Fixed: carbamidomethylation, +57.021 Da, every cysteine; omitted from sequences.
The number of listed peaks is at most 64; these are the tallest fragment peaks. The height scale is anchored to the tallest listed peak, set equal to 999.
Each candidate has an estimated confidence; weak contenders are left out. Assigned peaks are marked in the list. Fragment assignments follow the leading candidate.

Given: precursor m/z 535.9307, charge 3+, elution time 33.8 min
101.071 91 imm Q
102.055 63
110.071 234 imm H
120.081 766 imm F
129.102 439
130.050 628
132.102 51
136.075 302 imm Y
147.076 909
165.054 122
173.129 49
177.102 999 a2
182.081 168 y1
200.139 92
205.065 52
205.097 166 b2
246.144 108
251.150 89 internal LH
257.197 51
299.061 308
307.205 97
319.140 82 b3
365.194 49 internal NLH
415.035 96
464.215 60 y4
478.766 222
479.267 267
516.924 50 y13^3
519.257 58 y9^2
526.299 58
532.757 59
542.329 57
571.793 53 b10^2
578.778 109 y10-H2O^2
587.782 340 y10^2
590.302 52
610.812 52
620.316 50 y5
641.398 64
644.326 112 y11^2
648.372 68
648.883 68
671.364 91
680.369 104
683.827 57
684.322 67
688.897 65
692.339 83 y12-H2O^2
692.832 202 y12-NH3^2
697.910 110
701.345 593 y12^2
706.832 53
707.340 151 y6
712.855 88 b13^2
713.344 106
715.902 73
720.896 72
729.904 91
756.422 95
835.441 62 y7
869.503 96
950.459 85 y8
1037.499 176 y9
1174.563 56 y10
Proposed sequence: GFNLHSDKSRPGQY
Match confidence: 99%
Modifications: none; Elemental formula: C70H104N22O22; Theoretical neutral mass: 1604.7696 Da; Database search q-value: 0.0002; Protein match: Na(+)/H(+) exchange regulatory cofactor NHE-RF2 (NHERF2, Q15599); Residues: 162-175; Precursor neutral mass: 1604.770 Da

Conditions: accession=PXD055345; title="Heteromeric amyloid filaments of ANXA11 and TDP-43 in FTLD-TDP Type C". Species sampled: Homo sapiens. Recorded for this sample: material: prefrontal cortex, sarkosyl-insoluble filament extract; clinical group: FTLD-TDP type C; extract: sarkosyl-insoluble, chymotrypsin digest; fraction: 4. The sample was digested using chymotrypsin. Acquired on Q Exactive Plus with HCD.